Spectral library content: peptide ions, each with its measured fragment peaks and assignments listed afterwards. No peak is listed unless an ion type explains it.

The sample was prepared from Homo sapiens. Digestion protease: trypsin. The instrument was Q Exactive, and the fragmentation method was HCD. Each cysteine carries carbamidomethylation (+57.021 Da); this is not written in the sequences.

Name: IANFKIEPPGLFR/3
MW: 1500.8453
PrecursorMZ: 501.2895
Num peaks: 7
185.129 15 b2
492.292 23 y4
589.347 66 y5
686.401 100 y6
815.440 23 y7
816.459 22 b7
928.536 24 y8
Estimated confidence: 99%

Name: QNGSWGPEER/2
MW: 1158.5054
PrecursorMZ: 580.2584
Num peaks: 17
225.098 10 b2-H2O
226.082 12 b2-NH3
243.108 5 b2
282.119 4 b3-H2O
304.162 33 y2
369.153 5 b4-H2O
378.672 5 y6-NH3^2
513.230 7 y4-NH3
530.256 24 y4
570.254 12 y5-NH3
571.251 25 precursor-H2O^2
587.278 100 y5
773.355 40 y6
860.388 13 y7
917.409 34 y8
1014.426 7 y9-NH3
1031.443 7 y9
Estimated confidence: 99%